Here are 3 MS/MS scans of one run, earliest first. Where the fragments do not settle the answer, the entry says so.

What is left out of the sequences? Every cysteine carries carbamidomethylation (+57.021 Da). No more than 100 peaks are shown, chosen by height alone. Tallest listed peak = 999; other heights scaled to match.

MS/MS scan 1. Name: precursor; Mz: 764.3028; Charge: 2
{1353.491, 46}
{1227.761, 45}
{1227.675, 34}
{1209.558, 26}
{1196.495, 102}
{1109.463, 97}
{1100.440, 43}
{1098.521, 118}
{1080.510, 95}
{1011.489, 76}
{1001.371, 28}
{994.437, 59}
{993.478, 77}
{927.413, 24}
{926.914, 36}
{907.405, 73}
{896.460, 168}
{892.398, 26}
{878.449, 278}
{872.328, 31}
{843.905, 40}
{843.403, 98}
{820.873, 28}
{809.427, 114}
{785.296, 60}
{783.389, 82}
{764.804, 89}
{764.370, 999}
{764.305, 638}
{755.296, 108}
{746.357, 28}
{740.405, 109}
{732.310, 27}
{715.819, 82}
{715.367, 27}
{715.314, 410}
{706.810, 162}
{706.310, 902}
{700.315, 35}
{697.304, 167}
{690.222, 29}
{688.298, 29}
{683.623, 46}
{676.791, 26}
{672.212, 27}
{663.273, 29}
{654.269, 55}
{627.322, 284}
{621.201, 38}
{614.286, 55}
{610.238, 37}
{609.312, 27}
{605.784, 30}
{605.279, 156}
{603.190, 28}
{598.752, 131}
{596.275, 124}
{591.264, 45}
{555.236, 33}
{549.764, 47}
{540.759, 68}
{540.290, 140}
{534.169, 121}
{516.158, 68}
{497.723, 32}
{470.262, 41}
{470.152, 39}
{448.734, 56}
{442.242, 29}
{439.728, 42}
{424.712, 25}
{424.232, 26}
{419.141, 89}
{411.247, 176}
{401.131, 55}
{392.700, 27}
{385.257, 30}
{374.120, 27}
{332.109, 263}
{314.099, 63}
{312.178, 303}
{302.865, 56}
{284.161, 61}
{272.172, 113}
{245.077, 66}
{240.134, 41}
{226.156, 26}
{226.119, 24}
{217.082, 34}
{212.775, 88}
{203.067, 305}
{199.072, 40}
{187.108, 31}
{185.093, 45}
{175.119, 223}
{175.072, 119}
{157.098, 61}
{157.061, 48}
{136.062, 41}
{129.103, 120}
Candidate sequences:
#1 SDESDSS(ph)LSEVHR (prob. 0.99)
Modifications: phosphorylation on S7
Molecular formula: C56H91N18O30P
From protein: Kinesin-like protein KIF21A (KIF21A, Q7Z4S6)
Residues: 1304-1316
Measured neutral mass: 1526.591 Da
Order not fixed by the main ion series: S1-D2
Peak labels: prec 2+ 764.305; prec-H3PO4 2+ 715.314; b2 203.067; y2 312.178; y5 627.322; b3 332.109; y1 175.119; y3 411.247; y8-H3PO4 896.460; y4 540.290; y10 2+ 598.752; b5 534.169; a2 175.072; y10-H3PO4 1098.521; y7-H3PO4 809.427; y6 740.405; prec-H2O 2+ 755.296; y10 1196.495; y9 1109.463; b4 419.141; prec 2+ M+1 764.804; prec-H3PO4 2+ M+1 715.819; y9-H3PO4 1011.489; y7 907.405; b5-H2O 516.158; DE internal 245.077; b3-H2O 314.099; y8 994.437; y8-H3PO4 2+ 448.734; b4-H2O 401.131; y11-H2O 2+ 654.269; y11-H3PO4 2+ 614.286; y10-H3PO4 2+ 549.764; b12 1353.491; ES-H2O internal 199.072; b6 621.201; ES internal 217.082; y9 2+ 555.236; y8 2+ 497.723; b7-H3PO4 690.222; y11 2+ 663.273; b6-H2O 603.190; y5-H2O 609.312

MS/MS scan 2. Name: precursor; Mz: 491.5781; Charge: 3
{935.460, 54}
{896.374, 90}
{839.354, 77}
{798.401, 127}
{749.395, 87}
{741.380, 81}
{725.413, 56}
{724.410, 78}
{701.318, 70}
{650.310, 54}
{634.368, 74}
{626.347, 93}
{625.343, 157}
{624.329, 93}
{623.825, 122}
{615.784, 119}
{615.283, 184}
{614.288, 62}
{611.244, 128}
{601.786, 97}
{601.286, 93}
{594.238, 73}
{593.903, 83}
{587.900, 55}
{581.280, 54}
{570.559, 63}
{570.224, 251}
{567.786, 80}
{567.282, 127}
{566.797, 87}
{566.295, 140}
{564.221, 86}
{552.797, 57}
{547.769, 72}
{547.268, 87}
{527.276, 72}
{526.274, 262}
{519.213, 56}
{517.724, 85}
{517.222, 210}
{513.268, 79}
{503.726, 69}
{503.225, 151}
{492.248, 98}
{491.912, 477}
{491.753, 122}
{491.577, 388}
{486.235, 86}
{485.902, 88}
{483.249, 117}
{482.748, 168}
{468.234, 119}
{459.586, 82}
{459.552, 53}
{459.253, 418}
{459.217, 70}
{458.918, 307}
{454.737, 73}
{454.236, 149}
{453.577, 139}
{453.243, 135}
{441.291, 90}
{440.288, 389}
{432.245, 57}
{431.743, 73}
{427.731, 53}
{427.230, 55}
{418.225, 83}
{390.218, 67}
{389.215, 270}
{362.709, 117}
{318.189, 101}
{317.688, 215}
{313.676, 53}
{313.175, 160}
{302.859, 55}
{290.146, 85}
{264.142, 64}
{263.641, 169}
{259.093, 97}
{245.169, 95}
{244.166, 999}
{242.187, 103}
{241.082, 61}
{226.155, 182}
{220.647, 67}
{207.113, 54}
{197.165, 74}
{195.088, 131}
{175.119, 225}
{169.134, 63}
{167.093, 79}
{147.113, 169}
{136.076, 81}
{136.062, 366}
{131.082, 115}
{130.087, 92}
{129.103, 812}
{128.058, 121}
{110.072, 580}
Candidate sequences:
#1 KIS(ph)SDLDGHPVPK (prob. 0.55)
#2 KISS(ph)DLDGHPVPK (prob. 0.40)
The doubt is over which residue is modified.
From protein: Transketolase (TKT, P29401)
Residues: 102-114
Measured neutral mass: 1471.712 Da
Peak labels, assuming the first: y2 244.166; y1-H2O 129.103; imm H 110.072; prec 3+ M+1 491.912; prec-H3PO4 3+ M+1 459.253; y4 440.288; prec 3+ 491.577; prec-H3PO4 3+ 458.918; y6 2+ 317.688; b9 2+ 517.222; b11 2+ 615.283; y2-H2O 226.155; y1 147.113; b11-H3PO4 2+ 566.295; GH internal 195.088; b5 611.244; y11-H3PO4 2+ 567.282; b8-H3PO4 798.401; y12-H3PO4 2+ 623.825; b11 2+ M+1 615.784; b9-H3PO4 2+ 468.234; b2 242.187; y6 2+ M+1 318.189; prec 3+ M+2 492.248; y2 M+1 245.169; y12-H3PO4 2+ M+1 624.329; y1-NH3 130.087; b8 896.374; y4 M+1 441.291; prec-NH3 3+ 485.902; b11-H3PO4 2+ M+1 566.797; y7 749.395; prec-NH3 3+ M+1 486.235; b9 2+ M+1 517.724; prec-H3PO4 3+ M+2 459.586; b7-H3PO4 741.380; y11-H3PO4 2+ M+1 567.786; GH-CO internal 167.093; b5-H3PO4 513.268; b7 839.354; y6 634.368; y8 2+ 431.743; y4 2+ 220.647; y8 2+ M+1 432.245; b9-H3PO4 935.460

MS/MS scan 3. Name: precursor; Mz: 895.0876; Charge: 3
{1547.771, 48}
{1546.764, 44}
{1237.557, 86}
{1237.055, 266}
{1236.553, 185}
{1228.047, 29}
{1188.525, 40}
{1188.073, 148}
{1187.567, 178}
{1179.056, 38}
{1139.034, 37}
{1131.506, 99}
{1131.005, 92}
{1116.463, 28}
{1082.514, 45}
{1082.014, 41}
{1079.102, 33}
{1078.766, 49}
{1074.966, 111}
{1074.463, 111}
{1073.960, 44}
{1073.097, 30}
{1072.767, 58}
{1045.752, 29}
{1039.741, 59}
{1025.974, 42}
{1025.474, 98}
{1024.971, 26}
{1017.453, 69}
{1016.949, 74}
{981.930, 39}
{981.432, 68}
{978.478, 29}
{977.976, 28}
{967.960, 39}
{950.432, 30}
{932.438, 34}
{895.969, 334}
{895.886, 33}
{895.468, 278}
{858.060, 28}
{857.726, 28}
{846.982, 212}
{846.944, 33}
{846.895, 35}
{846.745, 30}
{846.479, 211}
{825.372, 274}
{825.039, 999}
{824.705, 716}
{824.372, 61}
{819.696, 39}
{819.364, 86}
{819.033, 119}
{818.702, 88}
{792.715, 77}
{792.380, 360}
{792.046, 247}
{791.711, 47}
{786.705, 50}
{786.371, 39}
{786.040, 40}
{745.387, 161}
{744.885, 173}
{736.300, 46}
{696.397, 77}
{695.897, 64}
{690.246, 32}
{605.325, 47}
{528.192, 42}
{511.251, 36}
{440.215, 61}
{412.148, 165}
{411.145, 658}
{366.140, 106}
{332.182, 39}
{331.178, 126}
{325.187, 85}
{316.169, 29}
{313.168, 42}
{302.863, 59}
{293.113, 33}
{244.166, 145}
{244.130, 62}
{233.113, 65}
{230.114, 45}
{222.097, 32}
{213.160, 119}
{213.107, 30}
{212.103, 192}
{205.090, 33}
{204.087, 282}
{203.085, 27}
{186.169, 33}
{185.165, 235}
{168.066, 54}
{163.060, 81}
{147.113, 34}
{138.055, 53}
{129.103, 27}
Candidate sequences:
#1 IVPNIDAGSIIS(ph)DTERSDDGKESGK (prob. 0.40)
#2 IVPNIDAGSIISDTERS(ph)DDGKESGK (prob. 0.35)
#3 IVPNIDAGSIISDT(ph)ERSDDGKESGK (prob. 0.10)
The doubt is over which residue is modified.
From protein: Neurobeachin (NBEA, Q8NFP9)
Residues: 1251-1275
Measured neutral mass: 2682.241 Da
Peak labels, assuming the first: a2 185.165; b2 213.160; y20 2+ M+1 1074.463; y20 2+ M+2 1074.966; y23 3+ 824.372; y6 605.325; y20 2+ 1073.960; b22-NH3 2+ 1188.525; y1 147.113; a2 M+1 186.169; y1-H2O 129.103; y20-H3PO4 2+ 1024.971

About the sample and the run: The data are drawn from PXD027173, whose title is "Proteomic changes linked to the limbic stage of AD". Organism: Homo sapiens. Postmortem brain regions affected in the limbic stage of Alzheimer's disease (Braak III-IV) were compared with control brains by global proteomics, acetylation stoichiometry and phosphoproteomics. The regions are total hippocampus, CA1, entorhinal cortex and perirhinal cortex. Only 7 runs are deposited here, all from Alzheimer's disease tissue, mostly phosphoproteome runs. The sample: material: brain tissue, entorhinal cortex; clinical group: Alzheimer's disease (Braak stage III-IV); extract: Fe(III)-IMAC phosphopeptide enrichment. The enzyme used for digestion was trypsin. Mass spectrometer: Q Exactive HF. Fragmentation method: HCD.